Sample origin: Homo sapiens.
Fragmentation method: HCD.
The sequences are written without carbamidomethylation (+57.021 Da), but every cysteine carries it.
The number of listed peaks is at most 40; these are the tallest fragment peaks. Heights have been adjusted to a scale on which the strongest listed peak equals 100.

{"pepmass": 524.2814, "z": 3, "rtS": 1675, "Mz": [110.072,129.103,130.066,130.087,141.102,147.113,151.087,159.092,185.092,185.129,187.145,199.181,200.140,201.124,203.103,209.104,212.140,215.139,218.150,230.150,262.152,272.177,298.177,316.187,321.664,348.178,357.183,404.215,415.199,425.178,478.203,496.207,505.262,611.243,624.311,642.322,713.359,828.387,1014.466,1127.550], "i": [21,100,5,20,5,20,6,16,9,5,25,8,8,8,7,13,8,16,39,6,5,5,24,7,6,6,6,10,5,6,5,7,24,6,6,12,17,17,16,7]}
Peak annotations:
147.113 → y1
218.150 → y2
404.215 → y4
505.262 → y5
642.322 → y6
321.664 → y6 2+
713.359 → y7
357.183 → y7 2+
828.387 → y8
1014.466 → y9
1127.550 → y10
230.150 → b2
129.103 → y1-H2O
130.087 → y1-NH3
200.140 → y2-H2O
201.124 → y2-NH3
624.311 → y6-H2O
348.178 → y7-H2O 2+
212.140 → b2-H2O
185.092 → internal-TT-H2O
187.145 → internal-TI-CO
203.103 → internal-TT
209.104 → internal-AH
215.139 → internal-TI
298.177 → internal-TTI-H2O
316.187 → internal-TTI
415.199 → internal-IWD
425.178 → internal-DAHT
110.072 → immonium H
159.092 → immonium W
Top candidate: KTTIIWDAHTGEAK
Est. probability: 0.99
Modified residues: none | Molecular formula: C70H111N19O22 | Calculated monoisotopic mass: 1569.8151 Da | Error: +4.6 ppm | Matched intensity: 89% | Bond coverage: 10 of 13 | Observed mass: 1569.822 Da